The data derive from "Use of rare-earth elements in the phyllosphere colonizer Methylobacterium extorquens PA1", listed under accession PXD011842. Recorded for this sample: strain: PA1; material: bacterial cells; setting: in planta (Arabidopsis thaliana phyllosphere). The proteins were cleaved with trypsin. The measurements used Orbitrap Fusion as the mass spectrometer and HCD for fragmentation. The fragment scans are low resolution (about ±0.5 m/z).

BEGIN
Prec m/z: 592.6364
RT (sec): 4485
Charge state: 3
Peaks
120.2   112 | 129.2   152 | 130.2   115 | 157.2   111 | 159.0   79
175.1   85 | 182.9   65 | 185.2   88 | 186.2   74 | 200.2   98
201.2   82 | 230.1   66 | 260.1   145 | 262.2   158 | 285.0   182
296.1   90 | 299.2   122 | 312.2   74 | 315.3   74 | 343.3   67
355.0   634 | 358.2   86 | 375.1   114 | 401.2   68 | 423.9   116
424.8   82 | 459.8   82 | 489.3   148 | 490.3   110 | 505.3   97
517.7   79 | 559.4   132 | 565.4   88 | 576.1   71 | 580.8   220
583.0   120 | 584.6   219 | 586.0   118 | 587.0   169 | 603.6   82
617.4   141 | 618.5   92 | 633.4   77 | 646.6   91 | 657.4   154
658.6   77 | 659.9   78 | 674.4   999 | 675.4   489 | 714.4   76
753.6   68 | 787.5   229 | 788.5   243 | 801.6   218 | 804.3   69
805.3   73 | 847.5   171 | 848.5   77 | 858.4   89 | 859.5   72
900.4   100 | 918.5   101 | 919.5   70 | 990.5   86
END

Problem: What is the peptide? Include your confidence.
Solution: QVFEEVDAALGQNLSR 99%

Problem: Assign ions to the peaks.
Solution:
120.2,immonium F
157.2,y1-H2O
175.1,y1
200.2,a2
262.2,y2
459.8,b8(2+)
489.3,y4
587.0,prec-H2O(3+)
617.4,y5
633.4,b5
657.4,y6-NH3
674.4,y6
675.4,y6+i
714.4,b6-H2O
787.5,y7
801.6,b15(2+)
847.5,b7
848.5,b7+i
858.4,y8
918.5,b8
919.5,b8+i